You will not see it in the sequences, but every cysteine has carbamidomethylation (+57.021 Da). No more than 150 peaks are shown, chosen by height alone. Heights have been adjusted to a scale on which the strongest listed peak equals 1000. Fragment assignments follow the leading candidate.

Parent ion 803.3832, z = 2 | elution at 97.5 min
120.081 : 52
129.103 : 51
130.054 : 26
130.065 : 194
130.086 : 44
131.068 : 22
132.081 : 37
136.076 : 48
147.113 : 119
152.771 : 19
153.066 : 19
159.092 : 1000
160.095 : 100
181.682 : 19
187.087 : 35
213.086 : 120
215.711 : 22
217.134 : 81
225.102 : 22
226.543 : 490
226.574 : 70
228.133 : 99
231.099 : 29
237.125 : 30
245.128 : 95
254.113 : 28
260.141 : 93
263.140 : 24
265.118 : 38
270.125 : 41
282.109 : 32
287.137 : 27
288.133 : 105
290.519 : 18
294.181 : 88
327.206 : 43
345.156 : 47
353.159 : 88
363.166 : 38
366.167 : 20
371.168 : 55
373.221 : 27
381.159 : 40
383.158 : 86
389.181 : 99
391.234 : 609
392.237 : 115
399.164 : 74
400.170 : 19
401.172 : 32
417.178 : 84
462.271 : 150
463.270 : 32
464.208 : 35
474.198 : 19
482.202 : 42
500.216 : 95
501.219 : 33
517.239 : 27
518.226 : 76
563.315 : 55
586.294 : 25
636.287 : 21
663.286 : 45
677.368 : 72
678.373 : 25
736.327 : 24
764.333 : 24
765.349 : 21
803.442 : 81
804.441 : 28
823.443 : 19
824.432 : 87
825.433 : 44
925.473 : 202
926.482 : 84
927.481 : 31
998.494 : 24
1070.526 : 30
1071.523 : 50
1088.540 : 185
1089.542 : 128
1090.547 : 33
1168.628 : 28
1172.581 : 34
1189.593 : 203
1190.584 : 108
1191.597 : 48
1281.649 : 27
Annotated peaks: 147.113 y1 | 294.181 y2 | 391.234 y3 | 462.271 y4 | 563.315 y5 | 677.368 y6 | 824.432 y7 | 925.473 y8 | 1088.540 y9 | 1189.593 y10 | 231.099 b2 | 417.178 b3 | 518.226 b4 | 129.103 y1-H2O | 130.086 y1-NH3 | 373.221 y3-H2O | 1070.526 y9-H2O | 1071.523 y9-NH3 | 1172.581 y10-NH3 | 586.294 y10-H2O++ | 213.086 b2-H2O | 399.164 b3-H2O | 500.216 b4-H2O | 663.286 b5-H2O | 764.333 b6-H2O | 389.181 a3 | 217.134 int. PF-CO | 237.125 int. TY-CO | 245.128 int. PF | 260.141 int. TW-CO | 265.118 int. TY | 270.125 int. TW-H2O | 287.137 int. NTA | 288.133 int. TW | 345.156 int. TFN-H2O | 363.166 int. TFN | 366.167 int. TYT | 120.081 imm F | 136.076 imm Y | 159.092 imm W | 160.095 imm W isotope | 392.237 y3 isotope | 400.170 b3-H2O isotope | 463.270 y4 isotope | 501.219 b4-H2O isotope | 678.373 y6 isotope | 825.433 y7 isotope | 926.482 y8 isotope | 927.481 y8 2nd isotope | 1089.542 y9 isotope | 1090.547 y9 2nd isotope
First choice: (ac)-STWTYTFNTAPFK
Chance of being right: 99%
Molecular formula: C77H104N16O22; Error: +0.5 ppm; Backbone bonds with an ion: 11 of 12; Precursor neutral mass: 1604.752 Da

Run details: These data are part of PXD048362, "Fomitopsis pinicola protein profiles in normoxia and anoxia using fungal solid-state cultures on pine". Species sampled: Fomitopsis pinicola. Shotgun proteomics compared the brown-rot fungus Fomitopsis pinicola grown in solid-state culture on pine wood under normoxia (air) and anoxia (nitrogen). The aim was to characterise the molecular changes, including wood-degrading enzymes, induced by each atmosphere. Peptides were produced with trypsin as the protease. Instrument: Orbitrap Exploris 480.